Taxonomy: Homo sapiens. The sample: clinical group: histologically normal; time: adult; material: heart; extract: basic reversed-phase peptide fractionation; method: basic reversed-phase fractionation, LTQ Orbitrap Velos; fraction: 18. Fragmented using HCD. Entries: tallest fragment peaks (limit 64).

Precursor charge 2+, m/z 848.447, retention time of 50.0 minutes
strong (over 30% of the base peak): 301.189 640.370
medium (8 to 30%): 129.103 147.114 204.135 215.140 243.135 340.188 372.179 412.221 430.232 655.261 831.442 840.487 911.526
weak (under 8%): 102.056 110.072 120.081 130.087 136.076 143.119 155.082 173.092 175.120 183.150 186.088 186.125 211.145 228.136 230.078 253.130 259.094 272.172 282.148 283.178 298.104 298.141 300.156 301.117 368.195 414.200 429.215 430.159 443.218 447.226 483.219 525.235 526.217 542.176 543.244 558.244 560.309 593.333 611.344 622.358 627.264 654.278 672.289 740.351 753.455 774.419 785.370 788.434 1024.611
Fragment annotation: 147.11 -> y1+ +K; 204.14 -> y2+ +G; 301.19 -> y3+ +P; 430.23 -> y4+ +E; 640.37 -> y6+ +PL; 753.46 -> y7+ +I; 840.49 -> y8+ +S; 911.53 -> y9+ +A; 1024.61 -> y10+ +I; 243.14 -> b2+ +LE; 372.18 -> b3+ +E; 443.22 -> b4+ +A; 558.24 -> b5+ +D; 672.29 -> b6+ +N; 785.37 -> b7+ +I; 129.10 -> y1-H2O+; 130.09 -> y1-NH3+; 186.13 -> y2-H2O+; 283.18 -> y3-H2O+; 412.22 -> y4-H2O+; 622.36 -> y6-H2O+; 654.28 -> b6-H2O+; 655.26 -> b6-NH3+; 215.14 -> a2+; 155.08 -> internal PG; 183.15 -> internal IP-CO; 211.15 -> internal IP; 228.14 -> internal NI; 230.08 -> internal DN; 259.09 -> internal EE; 301.12 -> internal ADN; 340.19 -> internal PLE; 414.20 -> internal ADNI; 430.16 -> internal EADN; 102.06 -> immonium E
Sequence: LEEADNIASIPLEPGK
Estimated confidence: 99%
Modifications: none; Chemical formula: C74H122N18O27; Bond coverage: 13 of 15; Residues the ladder does not order: L1-E2, P11-L12